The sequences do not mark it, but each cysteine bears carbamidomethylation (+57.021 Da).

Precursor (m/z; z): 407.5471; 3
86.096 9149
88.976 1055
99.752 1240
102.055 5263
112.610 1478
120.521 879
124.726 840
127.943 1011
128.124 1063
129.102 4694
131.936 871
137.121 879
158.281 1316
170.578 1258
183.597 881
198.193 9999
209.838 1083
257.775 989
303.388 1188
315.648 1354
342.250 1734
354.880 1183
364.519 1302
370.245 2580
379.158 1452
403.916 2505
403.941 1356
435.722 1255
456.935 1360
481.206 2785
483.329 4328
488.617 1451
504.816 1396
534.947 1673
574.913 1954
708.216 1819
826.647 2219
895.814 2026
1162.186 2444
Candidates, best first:
* KVAAIEQSSCK, probability 90%
Formula: C50H89N15O18S; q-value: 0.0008; From protein: Putative thioredoxin-like protein (A0A3Q0KNS8); Residues: 180-190; Measured neutral mass: 1219.619 Da; Residues whose order the peaks leave open: K1-A4, E6-Q7, S8-K11
Peak labels: [(86.096, "L/I immonium"), (102.055, "E immonium"), (129.102, "y1-H2O"), (342.250, "a4"), (370.245, "b4"), (481.206, "y4"), (483.329, "b5")]

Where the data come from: Taxon: Schistosoma mansoni. The sample: material: esophageal fragment of adult worm; time: adult, 45 days after mouse infection. Enzyme: trypsin. Measurements were performed with Q Exactive HF as the instrument.